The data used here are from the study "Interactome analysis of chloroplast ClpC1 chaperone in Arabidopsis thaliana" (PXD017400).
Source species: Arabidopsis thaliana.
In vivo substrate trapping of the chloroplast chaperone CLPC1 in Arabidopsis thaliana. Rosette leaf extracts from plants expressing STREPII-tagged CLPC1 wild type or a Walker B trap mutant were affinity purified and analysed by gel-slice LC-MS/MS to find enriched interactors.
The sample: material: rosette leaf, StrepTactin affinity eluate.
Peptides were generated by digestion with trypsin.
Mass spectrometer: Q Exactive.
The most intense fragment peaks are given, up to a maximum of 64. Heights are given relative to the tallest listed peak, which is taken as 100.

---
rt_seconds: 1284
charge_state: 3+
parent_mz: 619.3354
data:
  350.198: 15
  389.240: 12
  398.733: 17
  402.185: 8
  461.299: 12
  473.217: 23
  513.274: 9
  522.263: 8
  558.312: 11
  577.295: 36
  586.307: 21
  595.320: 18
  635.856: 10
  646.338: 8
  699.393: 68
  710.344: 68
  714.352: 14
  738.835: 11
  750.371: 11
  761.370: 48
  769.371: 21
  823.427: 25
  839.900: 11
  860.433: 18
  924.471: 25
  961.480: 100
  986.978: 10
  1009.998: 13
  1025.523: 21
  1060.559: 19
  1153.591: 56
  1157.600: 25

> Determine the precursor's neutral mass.
That works out to 1854.984 Da: (m/z − 1.00728) × 3.

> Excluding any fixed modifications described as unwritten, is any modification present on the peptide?
No, none to report.

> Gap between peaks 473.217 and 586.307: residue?
That is a gap of 113.090, so it matches leucine or isoleucine (L/I) (residue mass 113.084).

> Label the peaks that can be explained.
mz,ion
389.240,y3
646.338,y5
761.370,y6
860.433,y7
961.480,y8
1060.559,y9
1157.600,y10
635.856,y11++
473.217,b4
586.307,b5
699.393,b6
350.198,b6++
398.733,b7++
522.263,y9-NH3++
558.312,a5

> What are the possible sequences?
THPHLLPVTVDEQLEK
Certainty: confident, 99%
Other candidates: nothing close

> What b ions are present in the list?
b4, b5, b6 and b7.

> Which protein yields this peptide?
(thale cress) hypothetical protein (AT9943_LOCUS2717, A0A7G2E0N1), residues 97 to 112; the same sequence is also encoded elsewhere (other genes: 3).